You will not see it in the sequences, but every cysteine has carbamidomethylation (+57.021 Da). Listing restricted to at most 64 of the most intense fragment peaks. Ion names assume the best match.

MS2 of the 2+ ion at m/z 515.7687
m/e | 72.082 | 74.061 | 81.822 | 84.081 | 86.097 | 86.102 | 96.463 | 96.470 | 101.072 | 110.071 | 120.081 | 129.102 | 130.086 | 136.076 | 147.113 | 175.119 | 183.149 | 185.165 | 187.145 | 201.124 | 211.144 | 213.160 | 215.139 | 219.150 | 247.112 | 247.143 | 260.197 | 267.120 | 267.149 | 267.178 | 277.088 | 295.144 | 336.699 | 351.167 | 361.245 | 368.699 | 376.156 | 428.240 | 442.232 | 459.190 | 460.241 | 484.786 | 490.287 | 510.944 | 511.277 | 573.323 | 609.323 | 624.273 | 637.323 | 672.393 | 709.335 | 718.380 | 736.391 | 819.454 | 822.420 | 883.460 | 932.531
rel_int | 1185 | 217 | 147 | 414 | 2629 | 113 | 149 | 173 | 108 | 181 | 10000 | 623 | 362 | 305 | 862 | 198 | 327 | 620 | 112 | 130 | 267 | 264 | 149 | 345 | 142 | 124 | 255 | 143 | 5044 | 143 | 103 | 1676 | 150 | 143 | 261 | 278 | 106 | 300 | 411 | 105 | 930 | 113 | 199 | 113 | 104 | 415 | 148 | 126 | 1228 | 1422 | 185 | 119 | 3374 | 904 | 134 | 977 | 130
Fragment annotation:
147.113,y1 +K
260.197,y2 +L
361.245,y3 +T
490.287,y4 +E
637.323,y5 +M[Oxidation]
736.391,y6 +V
368.699,y6^2+
883.460,y7 +F
442.232,y7^2+
295.144,b2 +FF
129.102,y1-H2O
130.086,y1-NH3
573.323,y5-CH4SO
672.393,y6-CH4SO
718.380,y6-H2O
336.699,y6-CH4SO^2+
267.149,a2
187.145,int. TL-CO
215.139,int. TL
219.150,int. FV-CO
247.112,int. VM[Oxidation]
247.143,int. FV
277.088,int. M[Oxidation]E
376.156,int. VM[Oxidation]E
72.082,immonium V
74.061,immonium T
84.081,immonium K-NH3
86.097,immonium L/I
120.081,immonium F
Candidate sequences:
#1 FFVM[Oxidation]ETLK, probability 99%
Mods: oxidation on M4; Intensity explained: 83%; Backbone bonds with an ion: 7 of 7; Order not shown by the fragments: none

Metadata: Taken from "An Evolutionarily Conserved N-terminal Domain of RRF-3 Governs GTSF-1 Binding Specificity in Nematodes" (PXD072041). The study's record names Caenorhabditis briggsae and Pristionchus pacificus. The sample was digested using trypsin. Mass spectrometer Q Exactive Plus, fragmentation HCD.